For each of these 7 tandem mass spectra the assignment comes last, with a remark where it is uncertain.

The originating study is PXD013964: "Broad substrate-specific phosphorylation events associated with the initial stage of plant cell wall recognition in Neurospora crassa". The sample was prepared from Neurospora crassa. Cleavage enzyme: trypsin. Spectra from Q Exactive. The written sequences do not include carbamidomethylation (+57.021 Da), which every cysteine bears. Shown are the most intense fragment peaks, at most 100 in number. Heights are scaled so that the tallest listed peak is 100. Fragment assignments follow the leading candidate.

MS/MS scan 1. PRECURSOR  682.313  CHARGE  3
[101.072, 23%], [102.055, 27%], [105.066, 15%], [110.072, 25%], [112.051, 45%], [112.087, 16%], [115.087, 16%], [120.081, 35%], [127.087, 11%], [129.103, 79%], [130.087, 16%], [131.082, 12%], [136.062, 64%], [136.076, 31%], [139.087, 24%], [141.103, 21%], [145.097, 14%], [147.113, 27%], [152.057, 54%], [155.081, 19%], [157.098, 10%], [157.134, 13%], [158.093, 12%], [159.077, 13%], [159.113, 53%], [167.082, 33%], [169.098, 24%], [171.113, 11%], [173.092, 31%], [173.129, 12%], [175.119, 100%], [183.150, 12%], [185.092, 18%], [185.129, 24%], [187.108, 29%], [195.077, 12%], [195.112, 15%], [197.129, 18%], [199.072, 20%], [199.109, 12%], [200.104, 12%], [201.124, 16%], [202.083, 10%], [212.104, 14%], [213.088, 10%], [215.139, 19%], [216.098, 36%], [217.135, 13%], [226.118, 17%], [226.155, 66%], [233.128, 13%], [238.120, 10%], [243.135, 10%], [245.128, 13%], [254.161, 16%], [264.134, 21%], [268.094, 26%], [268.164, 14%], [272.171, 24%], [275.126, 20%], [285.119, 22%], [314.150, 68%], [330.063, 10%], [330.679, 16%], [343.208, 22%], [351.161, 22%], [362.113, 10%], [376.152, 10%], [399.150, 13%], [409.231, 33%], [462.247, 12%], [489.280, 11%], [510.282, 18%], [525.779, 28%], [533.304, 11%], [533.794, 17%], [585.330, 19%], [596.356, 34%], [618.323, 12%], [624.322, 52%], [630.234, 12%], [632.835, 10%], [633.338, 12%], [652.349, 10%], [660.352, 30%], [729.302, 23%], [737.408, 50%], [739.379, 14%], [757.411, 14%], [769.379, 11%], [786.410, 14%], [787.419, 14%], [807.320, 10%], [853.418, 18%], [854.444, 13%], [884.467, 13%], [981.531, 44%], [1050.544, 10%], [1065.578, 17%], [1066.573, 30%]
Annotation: 175.119 -> y1+, 489.280 -> y4+, 652.349 -> y5+, 739.379 -> y6+, 853.418 -> y7+, 158.093 -> y1-NH3+, 199.109 -> b2-NH3+, 112.087 -> R-NH3 immonium, 136.076 -> Y immonium
Top hit: KSY[Phospho]SSGLSAASANSYNTVR isolated at M+2, 0.20 or KSYSSGLS[Phospho]AASANSYNTVR isolated at M+2, 0.20 or KSYS[Phospho]SGLSAASANSYNTVR isolated at M+2, 0.15 or KSYSS[Phospho]GLSAASANSYNTVR isolated at M+2, 0.10 or none of these, 0.35
Positional isomers that this scan does not fully resolve.

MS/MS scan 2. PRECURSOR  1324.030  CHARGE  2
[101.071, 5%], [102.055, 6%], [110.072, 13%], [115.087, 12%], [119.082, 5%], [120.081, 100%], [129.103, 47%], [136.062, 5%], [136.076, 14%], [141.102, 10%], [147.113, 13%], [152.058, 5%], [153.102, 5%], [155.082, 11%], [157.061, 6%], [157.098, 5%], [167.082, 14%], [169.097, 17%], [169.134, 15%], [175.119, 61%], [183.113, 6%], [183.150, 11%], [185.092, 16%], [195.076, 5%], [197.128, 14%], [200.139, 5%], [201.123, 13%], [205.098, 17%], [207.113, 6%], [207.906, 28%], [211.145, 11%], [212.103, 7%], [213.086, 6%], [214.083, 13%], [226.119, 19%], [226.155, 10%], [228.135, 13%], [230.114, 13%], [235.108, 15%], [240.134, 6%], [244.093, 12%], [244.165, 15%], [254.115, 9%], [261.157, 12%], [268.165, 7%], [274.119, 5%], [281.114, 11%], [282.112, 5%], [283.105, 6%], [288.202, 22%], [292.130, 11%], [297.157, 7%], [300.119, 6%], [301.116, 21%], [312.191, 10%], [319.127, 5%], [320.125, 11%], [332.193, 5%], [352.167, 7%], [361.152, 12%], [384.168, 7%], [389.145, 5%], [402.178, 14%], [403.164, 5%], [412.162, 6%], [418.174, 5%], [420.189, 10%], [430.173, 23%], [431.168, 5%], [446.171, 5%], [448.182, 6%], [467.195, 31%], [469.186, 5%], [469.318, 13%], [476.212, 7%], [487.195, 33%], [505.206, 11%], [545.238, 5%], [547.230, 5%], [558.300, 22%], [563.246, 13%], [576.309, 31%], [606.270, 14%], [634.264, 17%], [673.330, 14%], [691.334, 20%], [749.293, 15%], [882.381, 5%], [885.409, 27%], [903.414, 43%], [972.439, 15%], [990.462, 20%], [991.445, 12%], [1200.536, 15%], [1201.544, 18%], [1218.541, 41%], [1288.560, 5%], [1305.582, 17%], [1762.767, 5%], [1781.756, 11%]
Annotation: 175.119 -> y1+, 288.202 -> y2+, 576.309 -> y5+, 691.334 -> y6+, 903.414 -> y8+, 990.462 -> y9+, 1218.541 -> y11+, 1305.582 -> y12+, 319.127 -> b4+, 558.300 -> y5-H2O+, 673.330 -> y6-H2O+, 885.409 -> y8-H2O+, 972.439 -> y9-H2O+, 1200.536 -> y11-H2O+, 1288.560 -> y12-NH3+, 1762.767 -> y17-H3PO4+, 157.061 -> b2-H2O+, 214.083 -> b3-H2O+, 301.116 -> b4-H2O+, 448.182 -> b5-H2O+, 505.206 -> b6-H2O+, 274.119 -> int GSF-H2O, 292.130 -> int GSF, 300.119 -> int SPD, 320.125 -> int GFD, 352.167 -> int FGF, 403.164 -> int SPMS, 467.195 -> int FGFD, 120.081 -> F immonium, 1201.544 -> y11-H2O+ iso1
Top hit: SSGSFGFDPS[Phospho]SGFSPMSPDDNSSIR isolated at M+2, 0.45 or SSGSFGFDPSS[Phospho]GFSPMSPDDNSSIR isolated at M+2, 0.35 or SSGSFGFDPSSGFS[Phospho]PMSPDDNSSIR isolated at M+2, 0.05 or none of these, 0.15
Positional isomers that this scan does not fully resolve.

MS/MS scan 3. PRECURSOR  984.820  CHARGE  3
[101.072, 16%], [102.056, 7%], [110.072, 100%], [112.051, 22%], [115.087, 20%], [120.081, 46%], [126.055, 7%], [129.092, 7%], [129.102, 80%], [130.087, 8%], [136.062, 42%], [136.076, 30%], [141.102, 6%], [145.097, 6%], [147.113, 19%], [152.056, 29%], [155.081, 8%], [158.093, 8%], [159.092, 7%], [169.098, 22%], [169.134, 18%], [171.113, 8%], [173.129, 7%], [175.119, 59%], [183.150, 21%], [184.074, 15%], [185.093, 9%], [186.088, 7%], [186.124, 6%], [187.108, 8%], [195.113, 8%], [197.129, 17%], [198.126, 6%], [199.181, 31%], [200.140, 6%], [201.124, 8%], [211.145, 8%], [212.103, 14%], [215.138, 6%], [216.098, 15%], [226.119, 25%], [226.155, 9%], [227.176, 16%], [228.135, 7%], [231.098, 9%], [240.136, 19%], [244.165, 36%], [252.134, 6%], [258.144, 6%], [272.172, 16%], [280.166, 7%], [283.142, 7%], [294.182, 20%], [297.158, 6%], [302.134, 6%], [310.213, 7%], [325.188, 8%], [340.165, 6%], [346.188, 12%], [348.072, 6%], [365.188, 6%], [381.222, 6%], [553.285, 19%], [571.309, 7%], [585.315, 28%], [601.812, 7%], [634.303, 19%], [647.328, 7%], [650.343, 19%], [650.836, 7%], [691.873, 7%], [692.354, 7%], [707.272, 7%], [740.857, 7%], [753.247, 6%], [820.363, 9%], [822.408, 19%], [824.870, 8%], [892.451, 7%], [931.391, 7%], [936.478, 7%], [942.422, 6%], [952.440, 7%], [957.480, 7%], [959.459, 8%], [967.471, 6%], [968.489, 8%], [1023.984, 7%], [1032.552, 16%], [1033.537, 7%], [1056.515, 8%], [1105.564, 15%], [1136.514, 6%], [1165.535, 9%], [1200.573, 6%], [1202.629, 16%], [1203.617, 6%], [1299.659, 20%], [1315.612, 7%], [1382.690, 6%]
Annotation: 147.113 -> y1+, 244.165 -> y2+, 381.222 -> y3+, 1105.564 -> y10+, 553.285 -> y10++, 1202.629 -> y11+, 601.812 -> y11++, 1299.659 -> y12+, 650.343 -> y12++, 1203.617 -> y23++, 129.102 -> y1-H2O+, 130.087 -> y1-NH3+, 226.155 -> y2-H2O+, 155.081 -> b2-H3PO4+, 252.134 -> b3-H3PO4+, 226.119 -> int GPA, 294.182 -> int PPV, 110.072 -> H immonium, 120.081 -> F immonium
Top hit: AT[Phospho]PPVSFGPASPLHVNPPPPSTDNIHPK isolated at M+1, 0.65 or ATPPVSFGPAS[Phospho]PLHVNPPPPSTDNIHPK isolated at M+1, 0.20 or none of these, 0.15
Positional isomers that this scan does not fully resolve.

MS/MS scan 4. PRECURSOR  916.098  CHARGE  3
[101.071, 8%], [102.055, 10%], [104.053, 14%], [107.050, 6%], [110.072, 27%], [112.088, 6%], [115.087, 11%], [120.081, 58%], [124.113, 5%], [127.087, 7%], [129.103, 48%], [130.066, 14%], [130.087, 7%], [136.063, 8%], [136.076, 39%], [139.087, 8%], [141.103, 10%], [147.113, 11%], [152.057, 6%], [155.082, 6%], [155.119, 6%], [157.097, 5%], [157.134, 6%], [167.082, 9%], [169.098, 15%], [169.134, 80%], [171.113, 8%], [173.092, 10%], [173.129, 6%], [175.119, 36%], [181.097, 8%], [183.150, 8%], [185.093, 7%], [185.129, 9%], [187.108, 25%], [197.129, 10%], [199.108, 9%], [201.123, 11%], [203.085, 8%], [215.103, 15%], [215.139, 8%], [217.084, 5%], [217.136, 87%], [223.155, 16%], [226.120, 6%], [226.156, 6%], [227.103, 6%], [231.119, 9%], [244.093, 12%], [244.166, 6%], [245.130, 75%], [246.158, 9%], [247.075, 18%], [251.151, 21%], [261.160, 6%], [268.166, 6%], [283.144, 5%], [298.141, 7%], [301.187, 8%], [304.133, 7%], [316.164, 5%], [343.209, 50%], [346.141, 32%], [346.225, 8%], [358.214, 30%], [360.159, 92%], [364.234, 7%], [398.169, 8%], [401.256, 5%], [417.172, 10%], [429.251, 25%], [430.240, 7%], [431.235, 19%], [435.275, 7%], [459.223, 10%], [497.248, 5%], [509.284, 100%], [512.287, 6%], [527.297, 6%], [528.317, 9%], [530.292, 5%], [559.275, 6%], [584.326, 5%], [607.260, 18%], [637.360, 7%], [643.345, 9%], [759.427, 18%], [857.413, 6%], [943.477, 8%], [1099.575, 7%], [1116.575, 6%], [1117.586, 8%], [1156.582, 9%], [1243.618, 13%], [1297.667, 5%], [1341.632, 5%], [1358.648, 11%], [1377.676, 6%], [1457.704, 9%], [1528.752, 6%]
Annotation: 175.119 -> y1+, 246.158 -> y2+, 343.209 -> y3+, 607.260 -> y5+, 304.133 -> y5++, 857.413 -> y7+, 245.130 -> b2+, 360.159 -> b3+, 459.223 -> b4+, 509.284 -> y5-H3PO4+, 759.427 -> y7-H3PO4+, 1099.575 -> y10-H3PO4+, 1156.582 -> y11-H3PO4+, 1243.618 -> y12-H3PO4+, 1358.648 -> y13-H3PO4+, 1457.704 -> y14-H3PO4+, 1528.752 -> y15-H3PO4+, 943.477 -> y18-H3PO4++, 217.136 -> a2+, 431.235 -> a4+, 127.087 -> int GP-CO, 141.103 -> int PA-CO, 155.082 -> int GP, 157.134 -> int LA-CO, 169.098 -> int PA, 171.113 -> int AV, 173.092 -> int AT, 181.097 -> int TP-H2O, 185.129 -> int LA, 187.108 -> int DV-CO, 199.108 -> int TP, 203.085 -> int MA, 215.103 -> int DV, 223.155 -> int HL-CO, 226.120 -> int PQ, 244.093 -> int QD, 247.075 -> int MD, 251.151 -> int HL, 261.160 -> int FL, 346.141 -> int MDV, 358.214 -> int PFL, 398.169 -> int GPQD, 429.251 -> int PFLA, 528.317 -> int PFLAV, 643.345 -> int PFLAVD, 101.071 -> Q immonium, 104.053 -> M immonium, 110.072 -> H immonium, 112.088 -> R-NH3 immonium, 120.081 -> F immonium
Top hit: LMDVMATPFLAVDSGPQDHLPS[Phospho]PAR isolated at M+1, 0.99
Monoisotopic mass: 2744.2703 Da; Share of listed intensity explained: 67%

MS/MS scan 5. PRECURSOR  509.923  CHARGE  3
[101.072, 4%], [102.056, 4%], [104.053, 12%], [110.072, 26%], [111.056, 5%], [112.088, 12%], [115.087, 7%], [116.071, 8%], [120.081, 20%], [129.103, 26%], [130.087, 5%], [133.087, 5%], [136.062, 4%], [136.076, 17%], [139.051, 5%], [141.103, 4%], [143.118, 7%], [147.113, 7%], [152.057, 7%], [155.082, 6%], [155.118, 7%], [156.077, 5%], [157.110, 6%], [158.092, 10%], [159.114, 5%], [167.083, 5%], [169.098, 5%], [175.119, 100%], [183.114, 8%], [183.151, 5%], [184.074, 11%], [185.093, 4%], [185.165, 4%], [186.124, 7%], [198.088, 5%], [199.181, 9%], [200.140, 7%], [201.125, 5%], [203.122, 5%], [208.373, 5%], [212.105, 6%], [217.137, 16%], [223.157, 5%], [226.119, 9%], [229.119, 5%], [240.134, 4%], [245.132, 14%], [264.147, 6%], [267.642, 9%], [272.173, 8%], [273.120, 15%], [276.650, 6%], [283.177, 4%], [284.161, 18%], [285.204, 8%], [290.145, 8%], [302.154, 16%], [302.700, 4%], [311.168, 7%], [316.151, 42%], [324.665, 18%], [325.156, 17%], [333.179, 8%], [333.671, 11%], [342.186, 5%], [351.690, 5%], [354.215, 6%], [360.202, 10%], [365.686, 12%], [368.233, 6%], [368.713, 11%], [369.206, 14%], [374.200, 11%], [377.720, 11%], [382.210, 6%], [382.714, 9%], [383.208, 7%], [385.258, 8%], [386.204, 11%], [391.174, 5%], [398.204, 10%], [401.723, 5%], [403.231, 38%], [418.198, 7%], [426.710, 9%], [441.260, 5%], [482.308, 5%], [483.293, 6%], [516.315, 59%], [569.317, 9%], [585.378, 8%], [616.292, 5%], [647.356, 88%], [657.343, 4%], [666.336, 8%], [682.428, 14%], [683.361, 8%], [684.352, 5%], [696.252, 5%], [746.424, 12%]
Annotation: 175.119 -> y1+, 290.145 -> y2+, 403.231 -> y3+, 516.315 -> y4+, 647.356 -> y5+, 746.424 -> y6+, 285.204 -> b2+, 391.174 -> b6++, 157.110 -> y1-H2O+, 158.092 -> y1-NH3+, 273.120 -> y2-NH3+, 386.204 -> y3-NH3+, 441.260 -> b4-H3PO4+, 569.317 -> b5-H3PO4+, 683.361 -> b6-H3PO4+, 342.186 -> b6-H3PO4++, 101.072 -> Q immonium, 104.053 -> M immonium, 112.088 -> R-NH3 immonium
Top hit: RKS[Phospho]SQNVMIIDR isolated at M+1, 0.60 or RKSS[Phospho]QNVMIIDR isolated at M+1, 0.40
Positional isomers that this scan does not fully resolve.

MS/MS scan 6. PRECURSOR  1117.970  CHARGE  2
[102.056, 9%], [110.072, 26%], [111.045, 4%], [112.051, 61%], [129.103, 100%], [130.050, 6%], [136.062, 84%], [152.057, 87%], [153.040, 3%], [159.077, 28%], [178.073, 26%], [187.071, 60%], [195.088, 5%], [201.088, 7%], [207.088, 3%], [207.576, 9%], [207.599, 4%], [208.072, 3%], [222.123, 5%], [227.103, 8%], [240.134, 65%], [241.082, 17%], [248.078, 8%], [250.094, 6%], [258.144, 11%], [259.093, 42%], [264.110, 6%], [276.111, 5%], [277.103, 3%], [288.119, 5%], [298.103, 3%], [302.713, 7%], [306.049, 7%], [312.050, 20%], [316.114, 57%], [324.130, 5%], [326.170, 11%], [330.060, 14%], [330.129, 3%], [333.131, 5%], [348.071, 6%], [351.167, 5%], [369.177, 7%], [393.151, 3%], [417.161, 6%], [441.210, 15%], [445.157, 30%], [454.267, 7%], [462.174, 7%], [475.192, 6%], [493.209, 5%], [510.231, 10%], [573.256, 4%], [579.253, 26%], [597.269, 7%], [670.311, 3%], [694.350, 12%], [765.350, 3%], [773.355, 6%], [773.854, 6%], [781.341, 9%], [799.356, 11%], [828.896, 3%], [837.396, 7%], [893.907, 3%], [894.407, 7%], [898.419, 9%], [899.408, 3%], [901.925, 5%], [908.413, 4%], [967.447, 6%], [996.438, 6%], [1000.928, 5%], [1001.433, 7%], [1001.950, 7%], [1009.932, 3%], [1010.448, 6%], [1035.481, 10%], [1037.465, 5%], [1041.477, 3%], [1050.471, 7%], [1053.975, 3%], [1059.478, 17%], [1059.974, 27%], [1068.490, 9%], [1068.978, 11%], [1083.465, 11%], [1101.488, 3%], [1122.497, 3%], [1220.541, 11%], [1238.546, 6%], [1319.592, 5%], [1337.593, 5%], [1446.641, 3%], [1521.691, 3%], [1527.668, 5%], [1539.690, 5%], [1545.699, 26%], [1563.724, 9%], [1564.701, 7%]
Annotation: 441.210 -> y4+, 187.071 -> b2+, 316.114 -> b3+, 445.157 -> b4+, 573.256 -> b5+, 670.311 -> b6+, 799.356 -> b7+, 898.419 -> b8+, 1035.481 -> b9+, 1122.497 -> b10+, 1337.593 -> b13+, 1539.690 -> b15+, 510.231 -> y5-H3PO4+, 597.269 -> y6-H3PO4+, 1101.488 -> y12-H3PO4+, 1238.546 -> y13-H3PO4+, 1563.724 -> y16-H3PO4+, 298.103 -> b3-H2O+, 781.341 -> b7-H2O+, 1319.592 -> b13-H2O+, 1521.691 -> b15-H2O+, 1009.932 -> b20-H3PO4++, 159.077 -> a2+, 288.119 -> a3+, 417.161 -> a4+, 1068.490 -> precursor-H3PO4++, 324.130 -> int HGE, 326.170 -> int PEV, 330.129 -> int AEE, 454.267 -> int KPEV, 102.056 -> E immonium, 110.072 -> H immonium
Top hit: DAEEKPEVHSGSATTSS[Phospho]HGEV isolated at M+1, 0.80 or DAEEKPEVHSGSATTS[Phospho]SHGEV isolated at M+1, 0.15
Positional isomers that this scan does not fully resolve.

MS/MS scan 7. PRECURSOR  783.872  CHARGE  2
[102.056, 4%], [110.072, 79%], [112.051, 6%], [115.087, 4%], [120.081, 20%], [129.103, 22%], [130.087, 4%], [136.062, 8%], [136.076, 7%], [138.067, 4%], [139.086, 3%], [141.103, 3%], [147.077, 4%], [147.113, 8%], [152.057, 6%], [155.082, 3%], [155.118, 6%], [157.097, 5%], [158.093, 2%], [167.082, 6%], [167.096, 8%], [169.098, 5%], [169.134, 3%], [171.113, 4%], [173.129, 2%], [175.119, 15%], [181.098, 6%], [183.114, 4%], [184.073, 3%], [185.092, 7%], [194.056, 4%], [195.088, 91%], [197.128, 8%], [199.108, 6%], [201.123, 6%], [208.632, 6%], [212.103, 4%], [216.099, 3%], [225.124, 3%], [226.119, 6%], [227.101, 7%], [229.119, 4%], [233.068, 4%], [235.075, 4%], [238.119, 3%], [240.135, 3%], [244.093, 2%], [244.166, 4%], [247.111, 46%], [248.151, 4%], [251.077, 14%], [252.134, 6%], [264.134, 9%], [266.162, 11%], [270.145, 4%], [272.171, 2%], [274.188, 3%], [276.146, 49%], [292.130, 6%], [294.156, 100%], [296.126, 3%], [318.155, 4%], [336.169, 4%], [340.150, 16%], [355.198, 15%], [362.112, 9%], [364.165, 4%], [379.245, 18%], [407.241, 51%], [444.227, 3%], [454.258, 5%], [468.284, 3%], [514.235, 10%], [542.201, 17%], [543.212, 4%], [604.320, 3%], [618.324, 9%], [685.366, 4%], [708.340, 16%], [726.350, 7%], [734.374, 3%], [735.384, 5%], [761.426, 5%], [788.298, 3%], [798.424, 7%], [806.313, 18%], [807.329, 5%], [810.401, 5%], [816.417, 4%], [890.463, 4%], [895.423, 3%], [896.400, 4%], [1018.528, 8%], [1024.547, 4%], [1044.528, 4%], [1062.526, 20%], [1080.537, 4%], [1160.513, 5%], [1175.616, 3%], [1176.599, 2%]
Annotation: 247.111 -> y2+, 806.313 -> y7+, 1160.513 -> y10+, 195.088 -> b2+, 294.156 -> b3+, 407.241 -> b4+, 761.426 -> b7+, 514.235 -> y5-H3PO4+, 708.340 -> y7-H3PO4+, 788.298 -> y7-H2O+, 1062.526 -> y10-H3PO4+, 1175.616 -> y11-H3PO4+, 276.146 -> b3-H2O+, 1024.547 -> b10-H3PO4+, 167.096 -> a2+, 266.162 -> a3+, 379.245 -> a4+, 129.103 -> int GV-CO, 157.097 -> int GV, 171.113 -> int PT-CO, 181.098 -> int PT-H2O, 199.108 -> int PT, 227.101 -> int PE, 355.198 -> int PEK, 362.112 -> int PPS[Phospho], 468.284 -> int IPEK, 102.056 -> E immonium, 110.072 -> H immonium
Top hit: HGVIPEKPPS[Phospho]PTPM, 0.60 or HGVIPEKPPSPT[Phospho]PM, 0.40
Positional isomers that this scan does not fully resolve.